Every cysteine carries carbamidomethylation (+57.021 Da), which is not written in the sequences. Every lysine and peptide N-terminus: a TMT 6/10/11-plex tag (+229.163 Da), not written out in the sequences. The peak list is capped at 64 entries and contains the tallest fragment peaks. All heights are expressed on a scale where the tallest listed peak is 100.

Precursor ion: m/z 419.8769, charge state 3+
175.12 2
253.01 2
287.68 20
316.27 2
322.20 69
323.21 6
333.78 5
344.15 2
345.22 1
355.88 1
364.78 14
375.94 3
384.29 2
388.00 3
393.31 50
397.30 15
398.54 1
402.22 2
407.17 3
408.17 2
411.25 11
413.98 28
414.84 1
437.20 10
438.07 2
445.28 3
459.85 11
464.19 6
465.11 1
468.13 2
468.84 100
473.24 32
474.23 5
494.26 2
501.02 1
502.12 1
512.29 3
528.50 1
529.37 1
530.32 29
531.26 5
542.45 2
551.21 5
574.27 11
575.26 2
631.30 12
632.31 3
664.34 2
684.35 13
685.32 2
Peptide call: GGEGPGHDFR
Match probability: 99%
Modified residues: only the fixed ones
Backbone bonds with an ion: 8 of 9
Protein match: RNA-binding protein 6 (RBM6, P78332)
Observed mass: 1256.609 Da
Order not fixed by the main ion series: G1-G2
Assignments:
ion	m/z
y1	175.12
y2	322.20
y3	437.20
y4	574.27
y4++	287.68
y5	631.30
y6++	364.78
y7++	393.31
b2	344.15
b3	473.24
b4	530.32
b6	684.35
b7++	411.25
b8++	468.84
b9++	542.45
b4-H2O	512.29
b6-H2O++	333.78
b7-H2O++	402.22
b8-H2O++	459.85
a3	445.28
precursor-H2O+++	413.98
y3 M+1	438.07
b3 M+1	474.23
b4 M+1	531.26
y4 M+1	575.26
y5 M+1	632.31
b6 M+1	685.32

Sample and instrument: Derived from Homo sapiens. Experimental condition: fraction: 5. Digestion was done with trypsin. Which instrument and fragmentation? Orbitrap Fusion Lumos and CID. Fragment tolerance: 0.5 m/z.